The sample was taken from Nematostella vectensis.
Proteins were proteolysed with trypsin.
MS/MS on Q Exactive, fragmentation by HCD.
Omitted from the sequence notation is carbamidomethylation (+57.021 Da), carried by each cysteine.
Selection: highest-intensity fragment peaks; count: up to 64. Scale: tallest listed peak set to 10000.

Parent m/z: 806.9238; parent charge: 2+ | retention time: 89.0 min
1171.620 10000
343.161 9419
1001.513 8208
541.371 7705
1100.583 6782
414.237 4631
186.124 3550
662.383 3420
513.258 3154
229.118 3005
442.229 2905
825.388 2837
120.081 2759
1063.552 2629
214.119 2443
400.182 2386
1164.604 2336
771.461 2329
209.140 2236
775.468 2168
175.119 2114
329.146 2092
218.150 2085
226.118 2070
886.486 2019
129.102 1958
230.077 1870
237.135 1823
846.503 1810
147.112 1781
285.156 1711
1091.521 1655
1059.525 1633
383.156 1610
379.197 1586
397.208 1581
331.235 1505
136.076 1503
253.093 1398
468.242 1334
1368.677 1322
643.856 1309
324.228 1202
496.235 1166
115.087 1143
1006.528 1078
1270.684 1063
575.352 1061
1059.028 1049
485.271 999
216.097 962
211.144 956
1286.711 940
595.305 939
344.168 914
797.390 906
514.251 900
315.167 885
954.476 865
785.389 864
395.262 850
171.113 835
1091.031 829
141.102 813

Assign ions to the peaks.
147.112 y1
218.150 y2
331.235 y3
541.371 y5
771.461 y7
886.486 y8
1001.513 y9
1100.583 y10
1171.620 y11
1270.684 y12
229.118 b2
343.161 b3
442.229 b4
129.102 y1-H2O
496.235 b5-NH3
595.305 b6-NH3
315.167 a3
414.237 a4
171.113 internal VA
186.124 internal NV-CO
211.144 internal PL
214.119 internal NV
230.077 internal DN
285.156 internal NVA
324.228 internal PLL
329.146 internal DNV
395.262 internal PLLA
400.182 internal DNVA

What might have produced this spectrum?
#1 LDNVAVDDTEPLLAK (confident)

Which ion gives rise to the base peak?
m/z 1171.620 represents y11, namely the last 11 residues (AVDDTEPLLAK), charge 1+.

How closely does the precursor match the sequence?
Calculated m/z: 806.9251; error: -1.6 ppm.

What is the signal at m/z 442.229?
Identity of m/z 442.229: b4 - the first 4 residues (LDNV), charge 1+.

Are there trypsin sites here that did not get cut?
No, none.